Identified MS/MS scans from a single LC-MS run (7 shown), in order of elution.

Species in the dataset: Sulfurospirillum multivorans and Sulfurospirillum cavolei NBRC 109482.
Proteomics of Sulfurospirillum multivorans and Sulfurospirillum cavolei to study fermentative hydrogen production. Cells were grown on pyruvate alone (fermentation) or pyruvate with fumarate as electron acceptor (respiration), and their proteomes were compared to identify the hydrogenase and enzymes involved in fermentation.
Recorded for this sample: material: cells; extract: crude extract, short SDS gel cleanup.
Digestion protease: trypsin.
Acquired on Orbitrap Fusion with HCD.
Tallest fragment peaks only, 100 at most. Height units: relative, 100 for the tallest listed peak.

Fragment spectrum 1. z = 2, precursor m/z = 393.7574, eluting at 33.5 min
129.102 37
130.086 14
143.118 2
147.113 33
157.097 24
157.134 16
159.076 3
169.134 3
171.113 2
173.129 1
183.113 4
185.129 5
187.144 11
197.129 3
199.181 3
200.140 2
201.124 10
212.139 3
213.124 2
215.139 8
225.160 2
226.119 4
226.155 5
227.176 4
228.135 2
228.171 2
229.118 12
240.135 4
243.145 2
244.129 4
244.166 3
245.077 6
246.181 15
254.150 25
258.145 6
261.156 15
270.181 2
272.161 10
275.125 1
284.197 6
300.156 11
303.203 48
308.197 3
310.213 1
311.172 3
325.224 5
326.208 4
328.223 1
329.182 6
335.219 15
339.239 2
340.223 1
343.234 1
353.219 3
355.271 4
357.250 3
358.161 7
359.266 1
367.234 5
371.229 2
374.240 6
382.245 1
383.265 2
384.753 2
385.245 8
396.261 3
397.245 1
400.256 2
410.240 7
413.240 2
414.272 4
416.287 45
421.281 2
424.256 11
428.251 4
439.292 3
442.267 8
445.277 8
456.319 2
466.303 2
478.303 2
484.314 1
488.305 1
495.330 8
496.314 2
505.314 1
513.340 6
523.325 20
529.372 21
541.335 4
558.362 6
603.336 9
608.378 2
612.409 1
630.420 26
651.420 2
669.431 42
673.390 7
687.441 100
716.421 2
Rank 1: VGTLLGVK (0.99)
Mods: none; Chemical formula: C36H67N9O10; Explained intensity: 69%
Annotation:
147.113: y1
246.181: y2
303.203: y3
416.287: y4
529.372: y5
630.420: y6
687.441: y7
157.097: b2
258.145: b3
371.229: b4
484.314: b5
541.335: b6
130.086: y1-NH3
228.171: y2-H2O
612.409: y6-H2O
669.431: y7-H2O
335.219: y7-H2O++
240.135: b3-H2O
353.219: b4-H2O
466.303: b5-H2O
523.325: b6-H2O
129.102: a2
343.234: a4
456.319: a5
513.340: a6
384.753: precursor-H2O++
385.245: precursor-NH3++
143.118: internal LG-CO
159.076: internal GT
171.113: internal LG
187.144: internal TL-CO
197.129: internal TL-H2O
199.181: internal LL-CO
215.139: internal TL
227.176: internal LL
254.150: internal GTL-H2O
270.181: internal LGV
272.161: internal GTL
284.197: internal LLG
310.213: internal TLL-H2O
328.223: internal TLL
383.265: internal LLGV
Likely co-fragmented peptide: IDIAINK, 2+, precursor 393.74. Ions: b2 229.118, y2 261.156, y3 374.240, b4 413.240, y4 445.277, y5 558.362, y6 673.390

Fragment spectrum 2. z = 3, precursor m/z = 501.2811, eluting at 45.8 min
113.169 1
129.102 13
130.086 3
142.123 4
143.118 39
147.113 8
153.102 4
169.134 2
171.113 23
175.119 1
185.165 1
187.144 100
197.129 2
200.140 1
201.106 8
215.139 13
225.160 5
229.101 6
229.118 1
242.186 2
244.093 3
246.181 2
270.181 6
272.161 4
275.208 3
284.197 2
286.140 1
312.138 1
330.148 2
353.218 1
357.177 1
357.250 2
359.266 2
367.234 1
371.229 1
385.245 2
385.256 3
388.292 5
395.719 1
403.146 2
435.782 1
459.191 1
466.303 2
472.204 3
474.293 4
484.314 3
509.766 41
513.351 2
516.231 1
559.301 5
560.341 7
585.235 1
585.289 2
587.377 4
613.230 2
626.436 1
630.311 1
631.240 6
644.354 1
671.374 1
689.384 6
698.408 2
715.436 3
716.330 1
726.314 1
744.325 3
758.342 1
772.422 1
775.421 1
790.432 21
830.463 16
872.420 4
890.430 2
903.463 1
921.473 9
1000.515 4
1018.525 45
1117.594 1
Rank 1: TIGLVPMTEGDLKK (0.99)
Mods: none; Chemical formula: C66H116N16O21S; Explained intensity: 69%
Annotation:
147.113: y1
275.208: y2
388.292: y3
560.341: y5
689.384: y6
790.432: y7
395.719: y7++
921.473: y8
1018.525: y9
509.766: y9++
1117.594: y10
559.301: y10++
644.354: y12++
215.139: b2
272.161: b3
385.245: b4
484.314: b5
129.102: y1-H2O
130.086: y1-NH3
671.374: y6-H2O
772.422: y7-H2O
903.463: y8-H2O
1000.515: y9-H2O
197.129: b2-H2O
367.234: b4-H2O
466.303: b5-H2O
187.144: a2
357.250: a4
201.106: internal PM-CO
229.101: internal PM
229.118: internal DL
242.186: internal LK
270.181: internal GLV
284.197: internal IGL
312.138: internal PMT-H2O
330.148: internal PMT
403.146: internal TEGD
459.191: internal PMTE
631.240: internal PMTEGD
Likely co-fragmented peptide: GIDQIDLVK, 2+, precursor 500.79. Ions: b2 171.113, y2 246.181, b3 286.140, y3 359.266, y4 474.293, y5 587.377, y6 715.436, y7 830.463

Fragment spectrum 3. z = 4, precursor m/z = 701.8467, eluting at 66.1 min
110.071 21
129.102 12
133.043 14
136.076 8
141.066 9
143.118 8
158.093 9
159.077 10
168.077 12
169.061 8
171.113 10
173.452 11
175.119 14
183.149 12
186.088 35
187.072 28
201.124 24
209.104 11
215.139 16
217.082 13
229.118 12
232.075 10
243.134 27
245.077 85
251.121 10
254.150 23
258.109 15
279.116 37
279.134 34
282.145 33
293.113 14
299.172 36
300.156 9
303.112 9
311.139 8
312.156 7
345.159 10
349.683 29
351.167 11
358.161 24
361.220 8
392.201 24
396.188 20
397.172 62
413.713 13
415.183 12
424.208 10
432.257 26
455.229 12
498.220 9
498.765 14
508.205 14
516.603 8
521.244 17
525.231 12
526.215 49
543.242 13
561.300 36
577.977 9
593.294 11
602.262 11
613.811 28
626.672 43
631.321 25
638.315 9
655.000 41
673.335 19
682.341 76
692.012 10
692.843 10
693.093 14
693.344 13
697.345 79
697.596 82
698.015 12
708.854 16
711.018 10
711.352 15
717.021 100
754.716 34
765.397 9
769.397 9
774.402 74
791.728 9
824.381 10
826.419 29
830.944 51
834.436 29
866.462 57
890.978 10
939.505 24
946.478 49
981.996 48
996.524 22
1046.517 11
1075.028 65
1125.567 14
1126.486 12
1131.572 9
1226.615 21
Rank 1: QGIDEIGEAC[Carbamidomethyl]ALLAHTEGLGAHEASVR (0.99)
Mods: carbamidomethylation on C10; Chemical formula: C117H190N36O42S; Explained intensity: 81%
Annotation:
175.119: y1
361.220: y3
432.257: y4
561.300: y5
349.683: y6++
769.397: y7
826.419: y8
413.713: y8++
939.505: y9
996.524: y10
498.765: y10++
1125.567: y11
1226.615: y12
613.811: y12++
682.341: y13++
455.229: y13+++
774.402: y15++
516.603: y15+++
830.944: y16++
866.462: y17++
577.977: y17+++
946.478: y18++
631.321: y18+++
981.996: y19++
655.000: y19+++
1046.517: y20++
698.015: y20+++
1075.028: y21++
717.021: y21+++
1131.572: y22++
754.716: y22+++
186.088: b2
299.172: b3
543.242: b5
673.335: y13-H2O++
708.854: y14-H2O++
765.397: y15-H2O++
168.077: b2-H2O
169.061: b2-NH3
282.145: b3-NH3
396.188: b4-H2O
397.172: b4-NH3
525.231: b5-H2O
526.215: b5-NH3
638.315: b6-H2O
824.381: b8-H2O
1126.486: b11-H2O
158.093: a2
697.345: precursor-H2O++++
697.596: precursor-NH3++++
141.066: internal AS-H2O
143.118: internal GI-CO
159.077: internal AS
171.113: internal GI
187.072: internal GE
201.124: internal ID-CO
209.104: internal AH
215.139: internal EI-CO
217.082: internal DE-CO
229.118: internal ID
232.075: internal AC[Carbamidomethyl]
243.134: internal EI
245.077: internal DE
258.109: internal GEA
300.156: internal EIG
303.112: internal AC[Carbamidomethyl]A
345.159: internal C[Carbamidomethyl]AL
358.161: internal IDE
415.183: internal GIDE
110.071: imm H
133.043: imm C(cam)

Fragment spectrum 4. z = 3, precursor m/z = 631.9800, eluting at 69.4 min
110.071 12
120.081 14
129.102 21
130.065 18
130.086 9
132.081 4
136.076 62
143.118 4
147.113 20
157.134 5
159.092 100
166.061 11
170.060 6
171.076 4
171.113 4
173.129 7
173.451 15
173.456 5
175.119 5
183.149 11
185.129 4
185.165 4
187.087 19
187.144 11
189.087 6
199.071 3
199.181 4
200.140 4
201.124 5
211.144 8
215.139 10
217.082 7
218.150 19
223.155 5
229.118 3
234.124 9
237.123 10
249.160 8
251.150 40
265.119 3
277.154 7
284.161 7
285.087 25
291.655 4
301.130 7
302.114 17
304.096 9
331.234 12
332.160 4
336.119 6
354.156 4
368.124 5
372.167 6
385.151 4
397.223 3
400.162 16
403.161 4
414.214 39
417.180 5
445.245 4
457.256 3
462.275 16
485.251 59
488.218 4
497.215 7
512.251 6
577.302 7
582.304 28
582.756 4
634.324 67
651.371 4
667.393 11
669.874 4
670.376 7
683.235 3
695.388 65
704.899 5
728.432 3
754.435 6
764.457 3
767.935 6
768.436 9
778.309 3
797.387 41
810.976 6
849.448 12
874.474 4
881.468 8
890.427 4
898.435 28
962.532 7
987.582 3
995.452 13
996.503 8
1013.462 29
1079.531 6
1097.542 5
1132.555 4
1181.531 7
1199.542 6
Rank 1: IHYAPIWDTYGDMLAK (0.99)
Mods: none; Chemical formula: C89H128N20O24S; Explained intensity: 73%
Annotation:
147.113: y1
218.150: y2
331.234: y3
462.275: y4
577.302: y5
634.324: y6
797.387: y7
898.435: y8
1013.462: y9
1199.542: y10
251.150: b2
414.214: b3
485.251: b4
582.304: b5
291.655: b5++
695.388: b6
881.468: b7
996.503: b8
1097.542: b9
129.102: y1-H2O
130.086: y1-NH3
200.140: y2-H2O
201.124: y2-NH3
445.245: y4-NH3
995.452: y9-H2O
1181.531: y10-H2O
234.124: b4-H2O++
1079.531: b9-H2O
223.155: a2
457.256: a4
667.393: a6
157.134: internal LA-CO
183.149: internal PI-CO
185.129: internal LA
189.087: internal DT-CO
199.071: internal DT-H2O
211.144: internal PI
217.082: internal DT
237.123: internal TY-CO
265.119: internal TY
301.130: internal HY
302.114: internal WD
304.096: internal GDM
332.160: internal YAP
336.119: internal YGD
372.167: internal HYA
385.151: internal WDT-H2O
397.223: internal PIW
403.161: internal WDT
417.180: internal GDML
512.251: internal PIWD
110.071: imm H
136.076: imm Y
159.092: imm W

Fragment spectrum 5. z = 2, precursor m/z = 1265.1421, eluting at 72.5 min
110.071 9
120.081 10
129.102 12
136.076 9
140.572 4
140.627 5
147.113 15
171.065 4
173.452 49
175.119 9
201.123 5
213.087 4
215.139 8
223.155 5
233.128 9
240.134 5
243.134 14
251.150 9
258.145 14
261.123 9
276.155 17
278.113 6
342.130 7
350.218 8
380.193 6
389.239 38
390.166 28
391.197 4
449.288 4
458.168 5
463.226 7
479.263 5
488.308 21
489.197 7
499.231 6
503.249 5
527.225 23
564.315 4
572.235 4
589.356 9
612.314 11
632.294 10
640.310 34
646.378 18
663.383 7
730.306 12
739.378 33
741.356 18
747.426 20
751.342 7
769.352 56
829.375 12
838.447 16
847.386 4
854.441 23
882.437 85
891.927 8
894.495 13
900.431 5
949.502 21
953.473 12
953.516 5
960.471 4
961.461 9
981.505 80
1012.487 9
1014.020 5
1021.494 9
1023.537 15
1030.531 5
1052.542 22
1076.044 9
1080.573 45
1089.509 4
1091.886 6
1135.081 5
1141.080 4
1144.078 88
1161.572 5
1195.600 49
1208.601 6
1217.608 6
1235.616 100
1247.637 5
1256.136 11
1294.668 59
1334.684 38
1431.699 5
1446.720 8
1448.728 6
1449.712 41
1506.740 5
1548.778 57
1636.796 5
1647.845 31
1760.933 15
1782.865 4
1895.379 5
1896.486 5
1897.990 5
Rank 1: LEPYEHLVVDVPDEFTGTVIEK (0.99)
Mods: none; Chemical formula: C116H177N25O38; Explained intensity: 82%
Annotation:
147.113: y1
276.155: y2
389.239: y3
488.308: y4
589.356: y5
646.378: y6
747.426: y7
894.495: y8
1023.537: y9
1235.616: y11
1334.684: y12
1449.712: y13
1548.778: y14
1647.845: y15
1760.933: y16
1897.990: y17
949.502: y17++
1014.020: y18++
1144.078: y20++
1208.601: y21++
243.134: b2
503.249: b4
632.294: b5
769.352: b6
882.437: b7
981.505: b8
1080.573: b9
1195.600: b10
1294.668: b11
1506.740: b13
1782.865: b15
891.927: b15++
1021.494: b18++
129.102: y1-H2O
258.145: y2-H2O
1217.608: y11-H2O
1431.699: y13-H2O
1135.081: y20-H2O++
751.342: b6-H2O
1012.487: b18-H2O++
215.139: a2
741.356: a6
854.441: a7
953.516: a8
1256.136: precursor-H2O++
201.123: internal TV
213.087: internal PD
223.155: internal HL-CO
233.128: internal PY-CO
251.150: internal HL
261.123: internal PY
342.130: internal PDE
350.218: internal HLV
380.193: internal EHL
390.166: internal EPY
449.288: internal HLVV
479.263: internal EHLV
489.197: internal PDEF
527.225: internal PYEH
640.310: internal PYEHL
739.378: internal PYEHLV
110.071: imm H
120.081: imm F
136.076: imm Y

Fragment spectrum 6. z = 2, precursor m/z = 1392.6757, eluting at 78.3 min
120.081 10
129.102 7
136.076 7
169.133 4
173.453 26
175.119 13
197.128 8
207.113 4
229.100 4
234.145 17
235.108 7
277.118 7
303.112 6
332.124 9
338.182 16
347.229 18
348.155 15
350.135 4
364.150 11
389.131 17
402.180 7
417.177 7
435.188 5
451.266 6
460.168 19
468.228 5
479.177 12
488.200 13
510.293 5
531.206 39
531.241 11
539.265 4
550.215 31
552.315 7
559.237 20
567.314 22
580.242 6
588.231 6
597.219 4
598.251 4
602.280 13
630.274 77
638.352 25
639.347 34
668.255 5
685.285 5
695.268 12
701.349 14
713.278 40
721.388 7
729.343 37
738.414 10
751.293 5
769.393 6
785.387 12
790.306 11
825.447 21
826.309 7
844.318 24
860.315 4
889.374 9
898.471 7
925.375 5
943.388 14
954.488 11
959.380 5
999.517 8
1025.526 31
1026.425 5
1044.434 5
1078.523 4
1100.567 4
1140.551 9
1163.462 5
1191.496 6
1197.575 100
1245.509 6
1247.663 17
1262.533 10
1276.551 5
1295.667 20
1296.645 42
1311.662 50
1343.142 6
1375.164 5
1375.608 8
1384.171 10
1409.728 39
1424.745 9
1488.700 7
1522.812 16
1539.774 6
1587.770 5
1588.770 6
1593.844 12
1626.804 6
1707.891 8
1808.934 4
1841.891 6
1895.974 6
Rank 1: VPMC[Carbamidomethyl]AAVC[Carbamidomethyl]STNALLVGDAESVSTIYR (0.99)
Mods: carbamidomethylation on C4 and carbamidomethylation on C8; Chemical formula: C117H194N32O40S3; Explained intensity: 56%
Annotation:
175.119: y1
338.182: y2
451.266: y3
552.315: y4
639.347: y5
738.414: y6
825.447: y7
954.488: y8
1025.526: y9
1140.551: y10
1197.575: y11
1296.645: y12
1409.728: y13
1522.812: y14
1593.844: y15
1707.891: y16
1808.934: y17
1895.974: y18
1343.142: y25++
197.128: b2
488.200: b4
559.237: b5
630.274: b6
729.343: b7
889.374: b8
1191.496: b11
1262.533: b12
1375.608: b13
1488.700: b14
1587.770: b15
721.388: y6-NH3
1245.509: b12-NH3
169.133: a2
531.241: a5
602.280: a6
701.349: a7
1384.171: precursor-NH3++
229.100: internal PM
303.112: internal C[Carbamidomethyl]AA
389.131: internal PMC[Carbamidomethyl]
402.180: internal C[Carbamidomethyl]AAV
460.168: internal PMC[Carbamidomethyl]A
531.206: internal PMC[Carbamidomethyl]AA
136.076: imm Y
1588.770: b15 M+1

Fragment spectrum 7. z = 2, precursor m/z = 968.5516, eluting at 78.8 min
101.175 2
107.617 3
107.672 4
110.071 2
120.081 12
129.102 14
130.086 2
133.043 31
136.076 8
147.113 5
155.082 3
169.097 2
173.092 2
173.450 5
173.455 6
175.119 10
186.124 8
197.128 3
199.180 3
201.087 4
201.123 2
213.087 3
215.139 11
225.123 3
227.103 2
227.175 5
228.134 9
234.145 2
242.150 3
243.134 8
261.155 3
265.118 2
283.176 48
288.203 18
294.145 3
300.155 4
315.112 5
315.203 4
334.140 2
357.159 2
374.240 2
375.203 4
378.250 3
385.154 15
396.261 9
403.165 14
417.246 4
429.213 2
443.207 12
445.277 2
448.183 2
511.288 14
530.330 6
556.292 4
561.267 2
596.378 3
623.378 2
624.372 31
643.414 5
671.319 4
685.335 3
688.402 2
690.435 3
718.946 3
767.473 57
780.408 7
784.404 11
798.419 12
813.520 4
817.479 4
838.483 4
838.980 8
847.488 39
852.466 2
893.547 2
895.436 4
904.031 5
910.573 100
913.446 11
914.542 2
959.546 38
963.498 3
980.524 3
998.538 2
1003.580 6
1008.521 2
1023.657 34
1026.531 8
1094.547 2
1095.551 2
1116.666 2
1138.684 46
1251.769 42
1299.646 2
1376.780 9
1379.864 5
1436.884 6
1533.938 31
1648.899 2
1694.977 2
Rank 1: EIC[Carbamidomethyl]PGKIDIPGLILEIR (0.99)
Mods: carbamidomethylation on C3; Chemical formula: C87H150N22O25S; Explained intensity: 79%
Annotation:
175.119: y1
288.203: y2
417.246: y3
530.330: y4
643.414: y5
813.520: y7
910.573: y8
1023.657: y9
1138.684: y10
1251.769: y11
1379.864: y12
690.435: y12++
1436.884: y13
718.946: y13++
1533.938: y14
767.473: y14++
847.488: y15++
904.031: y16++
243.134: b2
403.165: b3
685.335: b6
798.419: b7
913.446: b8
1026.531: b9
1648.899: b15
893.547: y8-NH3
838.483: y15-H2O++
838.980: y15-NH3++
225.123: b2-H2O
385.154: b3-H2O
780.408: b7-H2O
895.436: b8-H2O
1008.521: b9-H2O
215.139: a2
998.538: a9
959.546: precursor-H2O++
155.082: internal PG
186.124: internal GK
199.180: internal LI-CO
227.175: internal LI
283.176: internal PGK
315.112: internal C[Carbamidomethyl]PG
396.261: internal PGKI
443.207: internal C[Carbamidomethyl]PGK
511.288: internal PGKID
623.378: internal PGLILE
624.372: internal PGKIDI
133.043: imm C(cam)
Likely co-fragmented peptide: EAVFYGTGTTAGSNVFGFDGAYTAAAINK, 3+, precursor 967.46. Ions: y1 147.113, b2 201.087, y2 261.155, b3 300.155, y3 374.240, y4 445.277, y7 688.402, y11 1094.547